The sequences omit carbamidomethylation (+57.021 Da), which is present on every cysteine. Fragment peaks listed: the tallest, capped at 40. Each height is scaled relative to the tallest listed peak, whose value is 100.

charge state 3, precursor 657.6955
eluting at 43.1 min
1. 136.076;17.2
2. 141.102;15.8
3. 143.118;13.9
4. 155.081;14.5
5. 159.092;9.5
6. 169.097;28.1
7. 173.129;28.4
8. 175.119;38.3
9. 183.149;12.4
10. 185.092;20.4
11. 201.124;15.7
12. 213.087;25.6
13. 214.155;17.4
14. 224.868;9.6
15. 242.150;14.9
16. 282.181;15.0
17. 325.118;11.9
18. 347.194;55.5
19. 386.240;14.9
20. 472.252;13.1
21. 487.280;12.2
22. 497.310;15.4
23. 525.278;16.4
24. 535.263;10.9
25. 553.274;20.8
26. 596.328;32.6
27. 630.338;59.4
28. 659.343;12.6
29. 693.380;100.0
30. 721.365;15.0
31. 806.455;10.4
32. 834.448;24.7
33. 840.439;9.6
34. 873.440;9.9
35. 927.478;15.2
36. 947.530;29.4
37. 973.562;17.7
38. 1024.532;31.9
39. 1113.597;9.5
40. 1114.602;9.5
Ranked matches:
* TVNTHPALLPSFPGAHGVR, 0.90
Modifications: none; Precursor mass error: +8.1 ppm; Bonds covered: 9 of 18; Order taken from the database: T1-V2, N3-H5, P6-A7, S11-F12, G14-V18
Peak labels:
ion	m/z
int. PA-CO	141.102
int. PG	155.081
int. PA	169.097
a2	173.129
y1	175.119
int. PS	185.092
b2	201.124
int. PAL	282.181
y7++	347.194
a5	525.278
b5-H2O	535.263
b5	553.274
y6	596.328
y7	693.380
b7	721.365
a8	806.455
b8	834.448
y9	927.478
b9	947.530
y10	1024.532
b11-H2O	1113.597
b11-H2O isotope	1114.602

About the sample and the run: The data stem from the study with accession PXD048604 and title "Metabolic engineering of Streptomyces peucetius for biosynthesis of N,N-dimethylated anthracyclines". Source organism: Streptomyces peucetius subsp. caesius. The proteins were cleaved with trypsin. Which instrument and fragmentation? Q Exactive HF and HCD.